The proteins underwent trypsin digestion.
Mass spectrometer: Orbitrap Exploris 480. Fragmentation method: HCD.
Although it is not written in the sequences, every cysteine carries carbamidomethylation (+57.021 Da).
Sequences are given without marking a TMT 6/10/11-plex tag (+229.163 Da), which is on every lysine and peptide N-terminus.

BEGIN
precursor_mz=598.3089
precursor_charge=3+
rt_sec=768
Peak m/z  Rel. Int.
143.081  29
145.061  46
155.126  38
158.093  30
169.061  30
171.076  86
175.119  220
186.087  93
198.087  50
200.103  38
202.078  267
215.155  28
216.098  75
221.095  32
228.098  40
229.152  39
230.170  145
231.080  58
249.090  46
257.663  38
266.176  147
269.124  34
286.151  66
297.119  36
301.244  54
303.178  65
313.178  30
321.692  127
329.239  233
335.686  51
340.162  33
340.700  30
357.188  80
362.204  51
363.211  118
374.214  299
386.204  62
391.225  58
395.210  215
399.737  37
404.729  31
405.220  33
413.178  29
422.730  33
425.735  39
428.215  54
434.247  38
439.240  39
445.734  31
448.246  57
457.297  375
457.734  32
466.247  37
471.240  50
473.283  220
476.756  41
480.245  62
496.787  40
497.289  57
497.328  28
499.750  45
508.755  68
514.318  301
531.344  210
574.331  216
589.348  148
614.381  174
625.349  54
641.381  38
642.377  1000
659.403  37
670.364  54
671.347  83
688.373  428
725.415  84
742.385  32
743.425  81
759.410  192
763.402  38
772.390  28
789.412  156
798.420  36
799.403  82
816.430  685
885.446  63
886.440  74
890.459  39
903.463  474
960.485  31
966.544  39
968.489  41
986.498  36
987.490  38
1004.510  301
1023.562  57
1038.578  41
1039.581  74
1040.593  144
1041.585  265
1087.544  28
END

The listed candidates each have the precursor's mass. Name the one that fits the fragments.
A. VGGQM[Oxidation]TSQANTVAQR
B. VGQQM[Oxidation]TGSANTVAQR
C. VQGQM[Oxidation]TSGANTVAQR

It's C: VQGQM[Oxidation]TSGANTVAQR.

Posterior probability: 99%
Ions assigned: 145.061 -> internal-SG | 158.093 -> y1-NH3 | 175.119 -> y1 | 186.087 -> internal-QG | 198.087 -> internal-NT-H2O | 200.103 -> internal-AQ | 216.098 -> internal-NT | 221.095 -> internal-M[Oxidation]T-CO | 230.170 -> tag ion | 231.080 -> internal-M[Oxidation]T-H2O | 249.090 -> internal-M[Oxidation]T | 286.151 -> y2-NH3 | 301.244 -> a1 | 303.178 -> y2 | 329.239 -> b1 | 335.686 -> y6-H2O^2 | 357.188 -> y3-NH3 | 374.214 -> y3 | 386.204 -> internal-ANTV | 457.297 -> b2 | 473.283 -> y4 | 497.289 -> b3-NH3 | 514.318 -> b3 | 574.331 -> y5 | 614.381 -> a4 | 625.349 -> b4-NH3 | 642.377 -> b4 | 670.364 -> y6-H2O | 671.347 -> y6-NH3 | 688.373 -> y6 | 725.415 -> b5-CH4SO | 742.385 -> y7-NH3 | 759.410 -> y7 | 772.390 -> b5-NH3 | 789.412 -> b5 | 798.420 -> y8-H2O | 799.403 -> y8-NH3 | 816.430 -> y8 | 885.446 -> y9-H2O | 886.440 -> y9-NH3 | 890.459 -> b6 | 903.463 -> y9 | 986.498 -> y10-H2O | 987.490 -> y10-NH3 | 1004.510 -> y10 | 1087.544 -> b9-H2O